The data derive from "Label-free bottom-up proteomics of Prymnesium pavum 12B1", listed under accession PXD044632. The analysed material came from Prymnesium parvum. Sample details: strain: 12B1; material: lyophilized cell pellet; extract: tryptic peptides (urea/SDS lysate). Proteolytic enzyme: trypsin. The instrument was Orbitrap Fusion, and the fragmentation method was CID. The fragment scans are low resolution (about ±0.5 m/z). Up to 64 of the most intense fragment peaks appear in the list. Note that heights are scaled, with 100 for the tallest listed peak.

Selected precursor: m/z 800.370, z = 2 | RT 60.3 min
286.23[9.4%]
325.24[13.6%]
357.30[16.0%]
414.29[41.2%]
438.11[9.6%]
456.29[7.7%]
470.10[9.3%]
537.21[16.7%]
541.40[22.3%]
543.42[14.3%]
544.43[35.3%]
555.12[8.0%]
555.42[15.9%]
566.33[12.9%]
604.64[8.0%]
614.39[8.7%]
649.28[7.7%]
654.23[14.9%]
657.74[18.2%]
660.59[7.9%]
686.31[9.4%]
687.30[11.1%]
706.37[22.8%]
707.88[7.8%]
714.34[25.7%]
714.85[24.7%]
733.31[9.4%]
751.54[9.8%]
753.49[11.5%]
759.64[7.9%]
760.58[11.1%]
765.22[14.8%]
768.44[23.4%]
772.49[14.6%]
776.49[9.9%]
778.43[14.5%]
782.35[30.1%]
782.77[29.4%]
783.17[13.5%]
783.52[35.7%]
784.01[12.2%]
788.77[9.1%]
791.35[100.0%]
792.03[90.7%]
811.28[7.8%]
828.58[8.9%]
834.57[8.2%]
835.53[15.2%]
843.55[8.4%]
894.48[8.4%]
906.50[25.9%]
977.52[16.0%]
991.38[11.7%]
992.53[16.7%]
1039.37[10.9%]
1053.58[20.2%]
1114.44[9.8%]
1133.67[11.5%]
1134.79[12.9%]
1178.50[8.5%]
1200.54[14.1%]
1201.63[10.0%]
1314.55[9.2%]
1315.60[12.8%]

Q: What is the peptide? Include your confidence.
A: ATINM(ox)M(ox)AEYEGPLK
Estimated confidence: near certain

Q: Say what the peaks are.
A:
791.35 parent-H2O^2
414.29 y4
906.50 y8
714.34 y12^2
706.37 y6
1053.58 y9
357.30 y3
835.53 y7
765.22 b7 or y13^2
543.42 y5
1200.54 y10
1039.37 b9-H2O
1201.63 y10 isotope
286.23 b3
1314.55 y11
894.48 b8

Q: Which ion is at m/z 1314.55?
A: The ion y11 gives the peak at m/z 1314.55; it corresponds to the last 11 residues (NMMAEYEGPLK), charge 1+.

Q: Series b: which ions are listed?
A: b3 and b8.

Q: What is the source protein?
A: Protein-tyrosine-phosphatase (AB1Y20_000411, A0AB34KAD0), residues 102 to 115.

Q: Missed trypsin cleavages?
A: No.